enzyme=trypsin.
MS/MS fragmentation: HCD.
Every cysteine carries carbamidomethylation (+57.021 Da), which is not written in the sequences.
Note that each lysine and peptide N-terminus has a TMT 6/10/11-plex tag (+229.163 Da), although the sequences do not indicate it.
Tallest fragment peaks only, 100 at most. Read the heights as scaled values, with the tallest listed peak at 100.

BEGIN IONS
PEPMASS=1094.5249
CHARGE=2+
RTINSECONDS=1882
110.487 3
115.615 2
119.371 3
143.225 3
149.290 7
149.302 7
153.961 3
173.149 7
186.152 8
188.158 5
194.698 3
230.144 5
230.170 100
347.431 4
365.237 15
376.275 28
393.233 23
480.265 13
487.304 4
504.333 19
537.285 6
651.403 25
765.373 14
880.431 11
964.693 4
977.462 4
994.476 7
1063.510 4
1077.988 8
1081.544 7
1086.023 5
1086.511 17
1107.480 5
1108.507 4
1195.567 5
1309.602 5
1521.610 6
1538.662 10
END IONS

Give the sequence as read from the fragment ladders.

Precursor (2+) at m/z 1094.5249: neutral mass 2187.035 Da.

Series: y; read from: C-terminus; start: water plus a proton (19.018):
y1 376.275: +357.257 = K(+229.16)
y2 504.333: +128.058 = Q
y3 651.403: +147.070 = F
y? 1081.544: +430.141 = an unread stretch
From: last y ion; to: whole peptide (MH+); difference: 1106.50 = an unread stretch

b-ion ladder, read starting at the N-terminus, from a single proton (1.007):
b1 393.233: +392.226 = Y with the terminal +229.16
b2 480.265: +87.032 = S
b3 537.285: +57.020 = G
b5 765.373: +228.088 = possibly M + P, or N + N (order not shown)

Joining the ladders at b 765.373 and y 1081.544: 342.13 = an unread stretch

Result: YSG[gap 228.088][gap 342.13][gap 430.141]FQK, incomplete where a mass is shown.

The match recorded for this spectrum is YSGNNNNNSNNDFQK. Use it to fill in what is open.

NN weighs 228.086, for the gap of 228.088.
NNN weighs 342.129, for the gap of 342.13.
SNND weighs 430.145, for the gap of 430.141.
Whole peptide: calculated 2187.035 Da, measured 2187.035.

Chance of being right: 99%
Assignments: 230.170 is whole tag, 376.275 is y1, 651.403 is y3, 393.233 is b1, 504.333 is y2, 365.237 is a1, 765.373 is b5, 480.265 is b2, 1081.544 is y7, 537.285 is b3, 487.304 is y2-NH3